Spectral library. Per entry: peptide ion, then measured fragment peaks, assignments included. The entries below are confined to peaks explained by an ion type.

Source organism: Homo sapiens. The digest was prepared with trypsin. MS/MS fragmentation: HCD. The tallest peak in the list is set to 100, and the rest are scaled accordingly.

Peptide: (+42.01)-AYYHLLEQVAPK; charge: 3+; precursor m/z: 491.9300
moz 226.154 | I 27 | ann y2-H2O / moz 244.164 | I 100 | ann y2 / moz 249.122 | I 41 | ann a2 / moz 259.108 | I 7 | ann b2-H2O / moz 277.116 | I 7 | ann b2 / moz 299.171 | I 9 | ann int QVA
moz 315.201 | I 34 | ann y3 / moz 414.212 | I 12 | ann int YHL / moz 414.266 | I 9 | ann y4 / moz 464.191 | I 21 | ann int YYH / moz 470.257 | I 7 | ann int LEQV / moz 517.801 | I 26 | ann y9++
moz 577.237 | I 55 | ann b4 / moz 671.368 | I 27 | ann y6 / moz 690.321 | I 25 | ann b5 / moz 784.449 | I 28 | ann y7 / moz 803.399 | I 11 | ann b6 / moz 897.539 | I 43 | ann y8
moz 932.443 | I 12 | ann b7 / moz 1034.605 | I 9 | ann y9 / moz 1060.516 | I 7 | ann b8
Certainty: near certain, 99%